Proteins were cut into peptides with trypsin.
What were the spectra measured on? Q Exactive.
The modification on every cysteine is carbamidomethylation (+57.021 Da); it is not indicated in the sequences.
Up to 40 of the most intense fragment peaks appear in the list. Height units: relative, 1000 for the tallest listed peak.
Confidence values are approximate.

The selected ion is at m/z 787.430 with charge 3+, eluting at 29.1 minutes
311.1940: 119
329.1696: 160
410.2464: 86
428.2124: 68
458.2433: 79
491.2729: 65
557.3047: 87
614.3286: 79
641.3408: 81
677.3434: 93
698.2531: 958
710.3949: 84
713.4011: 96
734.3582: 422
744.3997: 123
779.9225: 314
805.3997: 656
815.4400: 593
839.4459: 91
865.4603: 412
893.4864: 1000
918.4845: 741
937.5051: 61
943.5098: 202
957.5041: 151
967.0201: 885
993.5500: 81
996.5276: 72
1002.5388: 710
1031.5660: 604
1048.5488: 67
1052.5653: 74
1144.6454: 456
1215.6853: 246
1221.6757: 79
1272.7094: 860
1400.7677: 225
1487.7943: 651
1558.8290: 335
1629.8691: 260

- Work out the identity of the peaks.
  y4 491.27, b6-H2O 557.30, b7-H2O 614.33, y6 677.34, b8-H2O 713.40, y7 734.36, y15(2+) 744.40, y16(2+) 779.92, y8 805.40, y17(2+) 815.44, y19(2+) 893.49, y9 918.48, y20(2+) 967.02, y21(2+) 1002.54, y10 1031.57, y11 1144.65, y12 1215.69, y13 1272.71, y14 1400.77, y15 1487.79, y16 1558.83, y17 1629.87

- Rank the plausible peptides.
  VGTVAFGVAASQGALLLAGGEKGMR
Certainty: 0.99